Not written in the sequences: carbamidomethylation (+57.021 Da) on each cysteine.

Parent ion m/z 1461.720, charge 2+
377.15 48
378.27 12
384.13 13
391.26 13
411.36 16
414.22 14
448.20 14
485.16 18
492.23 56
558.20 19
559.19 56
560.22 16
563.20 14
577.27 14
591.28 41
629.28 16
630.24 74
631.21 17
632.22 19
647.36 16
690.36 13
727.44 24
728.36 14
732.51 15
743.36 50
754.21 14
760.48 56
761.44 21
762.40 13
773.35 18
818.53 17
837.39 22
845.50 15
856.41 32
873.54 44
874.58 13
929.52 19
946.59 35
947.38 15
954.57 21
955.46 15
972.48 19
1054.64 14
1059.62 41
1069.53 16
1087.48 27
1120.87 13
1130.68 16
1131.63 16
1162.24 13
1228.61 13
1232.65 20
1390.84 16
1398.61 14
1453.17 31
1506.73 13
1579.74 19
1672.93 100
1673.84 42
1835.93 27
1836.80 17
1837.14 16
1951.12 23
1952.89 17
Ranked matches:
1) QAFGGDAILVDYPGQMEALQQVVTDEK	99%
Calculated mass: 2921.4117 Da
Explained intensity: 70%
Bonds covered: 15 of 26
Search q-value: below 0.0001
Observed mass: 2921.425 Da
Order not fixed by the main ion series: Q1-A7, P13-Q15, M16-E17, D25-K27
Fragment ions:
377.15 48 unassigned
378.27 12 unassigned
384.13 13 unassigned
391.26 13 y3+
411.36 16 unassigned
414.22 14 unassigned
448.20 14 unassigned
485.16 18 unassigned
492.23 56 y4+
558.20 19 b6-H2O+
559.19 56 b6-NH3+
560.22 16 b6-NH3+ M+1
563.20 14 unassigned
577.27 14 unassigned
591.28 41 y5+
629.28 16 b7-H2O+
630.24 74 b7-NH3+
631.21 17 b7-NH3+ M+1
632.22 19 unassigned
647.36 16 b7+
690.36 13 y6+
727.44 24 unassigned
728.36 14 unassigned
732.51 15 a8+
743.36 50 b8-NH3+
754.21 14 unassigned
760.48 56 b8+
761.44 21 b8+ M+1
762.40 13 unassigned
773.35 18 unassigned
818.53 17 y7+
837.39 22 unassigned
845.50 15 a9+
856.41 32 b9-NH3+
873.54 44 b9+
874.58 13 b9+ M+1
929.52 19 y8-NH3+
946.59 35 y8+
947.38 15 unassigned
954.57 21 b10-H2O+
955.46 15 unassigned
972.48 19 b10+
1054.64 14 unassigned
1059.62 41 y9+
1069.53 16 b11-H2O+
1087.48 27 b11+
1120.87 13 unassigned
1130.68 16 y10+
1131.63 16 unassigned
1162.24 13 unassigned
1228.61 13 unassigned
1232.65 20 b12-H2O+
1390.84 16 y12+
1398.61 14 unassigned
1453.17 31 prec-H2O++
1506.73 13 unassigned
1579.74 19 unassigned
1672.93 100 y15+
1673.84 42 y15+ M+1
1835.93 27 y16+
1836.80 17 y16+ M+1
1837.14 16 unassigned
1951.12 23 y17+
1952.89 17 unassigned

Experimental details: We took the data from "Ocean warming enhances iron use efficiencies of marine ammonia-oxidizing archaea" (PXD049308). The material is from Nitrosopumilus maritimus SCM1. Digest: trypsin. Source instrument: Orbitrap Fusion. MS2 resolution: low (0.5 m/z tolerance).